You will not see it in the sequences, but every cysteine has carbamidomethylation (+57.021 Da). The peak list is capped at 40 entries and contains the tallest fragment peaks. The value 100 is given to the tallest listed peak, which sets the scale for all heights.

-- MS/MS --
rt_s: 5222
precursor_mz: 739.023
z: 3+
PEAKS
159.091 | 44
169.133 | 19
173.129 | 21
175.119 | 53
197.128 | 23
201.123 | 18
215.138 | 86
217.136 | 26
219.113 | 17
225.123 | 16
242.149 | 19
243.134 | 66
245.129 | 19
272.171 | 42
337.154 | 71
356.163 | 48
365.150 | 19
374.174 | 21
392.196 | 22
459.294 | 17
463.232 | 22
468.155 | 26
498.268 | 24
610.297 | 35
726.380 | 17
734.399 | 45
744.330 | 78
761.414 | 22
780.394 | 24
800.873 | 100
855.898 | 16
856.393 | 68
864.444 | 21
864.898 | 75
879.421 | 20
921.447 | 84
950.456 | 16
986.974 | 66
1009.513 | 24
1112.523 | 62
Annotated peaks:
173.13,int. LS-CO
175.12,y1
201.12,int. LS
215.14,a2
225.12,b2-H2O
242.15,int. LQ
243.13,b2
356.16,b3-H2O
374.17,b3
744.33,y11++
800.87,y12++
855.90,y13-H2O++
856.39,y13-NH3++
864.90,y13++
921.45,y14++
986.97,y15++
Possible peptides:
- ELMLQLSEFLCEEFRN(+0.98)R 85%
Modifications: deamidation on N16
Monoisotopic mass: 2214.0449 Da
Share of listed intensity explained: 55%
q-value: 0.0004
Protein match: Carboxypeptidase N catalytic chain (CPN1, P15169)
Protein positions: 94-110
Organism: Homo sapiens
Neutral mass: 2214.047 Da

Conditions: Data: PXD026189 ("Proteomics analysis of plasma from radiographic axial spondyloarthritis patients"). Sample species: Homo sapiens. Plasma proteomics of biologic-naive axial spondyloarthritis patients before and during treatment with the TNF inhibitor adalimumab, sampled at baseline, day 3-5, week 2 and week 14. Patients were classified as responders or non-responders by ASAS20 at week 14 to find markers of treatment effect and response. Plasma depleted of six abundant proteins (Hu6 affinity cartridge), short SDS-PAGE migration, single band excised, trypsin digestion, label-free LC-MS/MS on Q Exactive HF. Conditions of this sample: material: depleted plasma; treatment: adalimumab; clinical group: axial spondyloarthritis, non-responder. Proteins were proteolysed with trypsin. Instrument for these spectra: Q Exactive HF.